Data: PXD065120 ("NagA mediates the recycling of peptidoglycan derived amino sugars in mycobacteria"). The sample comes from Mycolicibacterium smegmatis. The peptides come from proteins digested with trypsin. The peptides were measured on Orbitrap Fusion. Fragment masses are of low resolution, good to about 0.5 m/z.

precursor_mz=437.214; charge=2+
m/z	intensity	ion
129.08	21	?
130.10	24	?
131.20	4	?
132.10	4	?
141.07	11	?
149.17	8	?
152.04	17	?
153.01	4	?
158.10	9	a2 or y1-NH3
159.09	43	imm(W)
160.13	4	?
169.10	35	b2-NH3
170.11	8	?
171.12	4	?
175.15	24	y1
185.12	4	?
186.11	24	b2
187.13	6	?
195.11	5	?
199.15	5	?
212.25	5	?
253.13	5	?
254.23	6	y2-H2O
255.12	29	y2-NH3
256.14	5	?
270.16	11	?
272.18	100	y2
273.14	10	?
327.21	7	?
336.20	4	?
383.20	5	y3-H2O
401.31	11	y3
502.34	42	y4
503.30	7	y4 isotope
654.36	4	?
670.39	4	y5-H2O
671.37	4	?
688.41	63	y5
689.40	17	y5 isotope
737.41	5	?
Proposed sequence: GQWTEPR
P(correct): 99%
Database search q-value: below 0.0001 | Organism: Mycolicibacterium smegmatis | Measured neutral mass: 872.413 Da | Order not shown by the fragments: G1-Q2